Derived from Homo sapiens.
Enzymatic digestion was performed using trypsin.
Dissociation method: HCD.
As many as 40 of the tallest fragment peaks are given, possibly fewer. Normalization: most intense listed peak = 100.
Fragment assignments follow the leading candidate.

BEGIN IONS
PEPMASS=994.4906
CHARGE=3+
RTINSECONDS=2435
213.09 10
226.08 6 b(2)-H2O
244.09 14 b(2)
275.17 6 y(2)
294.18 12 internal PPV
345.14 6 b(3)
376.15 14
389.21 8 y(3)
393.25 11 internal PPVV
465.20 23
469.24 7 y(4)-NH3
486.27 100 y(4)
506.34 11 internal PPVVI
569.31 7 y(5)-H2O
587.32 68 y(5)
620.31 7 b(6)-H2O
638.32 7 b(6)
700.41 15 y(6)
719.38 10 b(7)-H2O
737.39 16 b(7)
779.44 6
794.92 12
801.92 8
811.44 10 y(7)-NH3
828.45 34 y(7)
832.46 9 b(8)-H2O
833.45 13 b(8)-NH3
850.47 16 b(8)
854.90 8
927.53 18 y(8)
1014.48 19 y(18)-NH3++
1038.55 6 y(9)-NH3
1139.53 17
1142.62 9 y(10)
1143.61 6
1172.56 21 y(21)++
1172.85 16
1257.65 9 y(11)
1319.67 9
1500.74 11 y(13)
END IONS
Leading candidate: ENTPPVVISADQMVNEDSQVQITPNQK
Estimated confidence: very high
Next best: none close
PTMs: none
Intensity explained: 79%
Backbone bonds with an ion: 15 of 26
Protein match: Telomere-associated protein RIF1 (RIF1, Q5UIP0)
Location: 1386-1412
Protein's organism: Homo sapiens
Observed mass: 2980.450 Da
Stretches of unproven order: E1-N2, P4-V6, S9-V14, N15-E16, S18-Q19, Q26-K27